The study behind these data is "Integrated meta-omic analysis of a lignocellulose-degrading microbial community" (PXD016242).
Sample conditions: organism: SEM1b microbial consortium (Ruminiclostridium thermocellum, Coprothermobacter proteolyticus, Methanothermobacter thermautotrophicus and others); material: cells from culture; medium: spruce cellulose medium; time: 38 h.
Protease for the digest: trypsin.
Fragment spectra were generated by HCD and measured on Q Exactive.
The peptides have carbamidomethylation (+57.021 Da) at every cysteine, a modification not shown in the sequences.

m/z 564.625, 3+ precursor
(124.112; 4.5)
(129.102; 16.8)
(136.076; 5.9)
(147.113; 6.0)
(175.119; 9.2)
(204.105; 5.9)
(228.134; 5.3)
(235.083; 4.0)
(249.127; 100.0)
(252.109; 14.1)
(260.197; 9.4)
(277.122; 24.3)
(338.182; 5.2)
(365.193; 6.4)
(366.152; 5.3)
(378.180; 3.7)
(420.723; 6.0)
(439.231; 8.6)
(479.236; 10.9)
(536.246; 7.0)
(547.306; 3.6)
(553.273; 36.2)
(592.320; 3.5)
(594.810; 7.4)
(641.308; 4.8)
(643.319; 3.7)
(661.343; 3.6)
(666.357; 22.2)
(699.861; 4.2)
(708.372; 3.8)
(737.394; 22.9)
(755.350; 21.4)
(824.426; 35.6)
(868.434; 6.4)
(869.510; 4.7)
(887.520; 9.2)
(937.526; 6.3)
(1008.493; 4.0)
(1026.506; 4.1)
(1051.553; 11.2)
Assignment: M(diox)IINHNISALNTYR
Reliability: 0.90
Backbone bonds with an ion: 11 of 13; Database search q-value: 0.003; Protein: Flagellin (fla, L7VMT1); Location: 1-14; Precursor neutral mass: 1690.853 Da
Ion assignments: 136.08 is immonium Y, 175.12 is y1, 228.13 is int. IN, 249.13 is a2, 252.11 is int. NH, 277.12 is b2, 338.18 is y2, 365.19 is int. INH, 366.15 is int. NHN, 378.18 is b6(2+), 439.23 is y3, 479.24 is int. INHN, 536.25 is y4-NH3, 553.27 is y4, 594.81 is y10(2+), 641.31 is b5, 643.32 is y11-NH3(2+), 666.36 is y5, 699.86 is y12-NH3(2+), 708.37 is y12(2+), 737.39 is y6, 755.35 is b6, 824.43 is y7, 868.43 is b7, 1008.49 is b9-H2O, 1026.51 is b9, 1051.55 is y9